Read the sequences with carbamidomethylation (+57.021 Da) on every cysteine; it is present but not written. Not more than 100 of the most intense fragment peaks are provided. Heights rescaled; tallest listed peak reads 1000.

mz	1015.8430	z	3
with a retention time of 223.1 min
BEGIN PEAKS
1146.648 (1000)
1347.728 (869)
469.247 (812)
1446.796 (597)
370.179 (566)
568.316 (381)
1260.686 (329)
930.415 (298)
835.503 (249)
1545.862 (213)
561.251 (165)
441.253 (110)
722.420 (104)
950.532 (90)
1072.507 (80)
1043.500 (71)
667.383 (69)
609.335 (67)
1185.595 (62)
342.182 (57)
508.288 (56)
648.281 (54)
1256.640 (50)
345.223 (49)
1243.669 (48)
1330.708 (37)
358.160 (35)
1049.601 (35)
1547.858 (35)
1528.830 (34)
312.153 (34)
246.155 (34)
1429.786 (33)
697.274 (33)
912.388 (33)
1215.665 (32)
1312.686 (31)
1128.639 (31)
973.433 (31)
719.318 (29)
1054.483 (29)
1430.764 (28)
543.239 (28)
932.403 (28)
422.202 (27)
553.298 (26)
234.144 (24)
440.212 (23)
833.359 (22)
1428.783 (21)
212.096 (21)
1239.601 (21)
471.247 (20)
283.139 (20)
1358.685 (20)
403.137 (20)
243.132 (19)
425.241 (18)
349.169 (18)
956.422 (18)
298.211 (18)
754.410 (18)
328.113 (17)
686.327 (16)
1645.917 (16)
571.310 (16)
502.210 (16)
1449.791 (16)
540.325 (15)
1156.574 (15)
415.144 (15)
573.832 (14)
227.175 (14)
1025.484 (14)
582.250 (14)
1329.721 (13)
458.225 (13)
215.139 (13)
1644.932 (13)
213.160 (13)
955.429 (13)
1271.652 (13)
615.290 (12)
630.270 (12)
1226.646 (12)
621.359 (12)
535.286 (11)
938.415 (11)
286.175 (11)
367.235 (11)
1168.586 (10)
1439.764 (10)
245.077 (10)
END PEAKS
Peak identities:
215.139: a2
234.144: y2
243.132: b2
349.169: y3
440.212: b4-H2O
458.225: b4
543.239: y5-H2O
553.298: b5-H2O
561.251: y5
571.310: b5
630.270: y6-H2O
648.281: y6
719.318: y7
833.359: y8
912.388: y9-H2O
930.415: y9
955.429: b8-H2O
956.422: b8-NH3
973.433: b8
1025.484: y10-H2O
1043.500: y10
1054.483: b9-H2O
1072.507: b9
1156.574: y11
1168.586: b10-NH3
1185.595: b10
1239.601: b11-NH3
1256.640: b11
Best match: ELNTICNQVLALLEDYLLPNASPDDSK [0.99]
Chemical formula: C132H213N33O47S
Monoisotopic mass: 3044.5012 Da
Order not fixed by the main ion series: E1-L2, N3-T4, C6-Q8, L12-Y16, P23-D24, S26-K27
Further peaks fit a co-eluting peptide: CIIVVVSNPVDILTYVAR [z=2] - y2 246.155, y3 345.223, y4 508.288, y5 609.335, y6 722.420, y7 835.503, y8 950.532, y9 1049.601, y10 1146.648, y11 1260.686, y12 1347.728, y13 1446.796, y14 1545.862, y15 1644.932

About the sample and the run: This sample is of Schistosoma mansoni origin. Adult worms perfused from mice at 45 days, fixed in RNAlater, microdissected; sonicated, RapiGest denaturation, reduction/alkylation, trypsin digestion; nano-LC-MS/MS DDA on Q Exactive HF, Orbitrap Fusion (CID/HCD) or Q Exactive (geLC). Recorded for this sample: material: male head; time: adult, 45 days after mouse infection; sex: male. Peptides were produced with trypsin as the protease.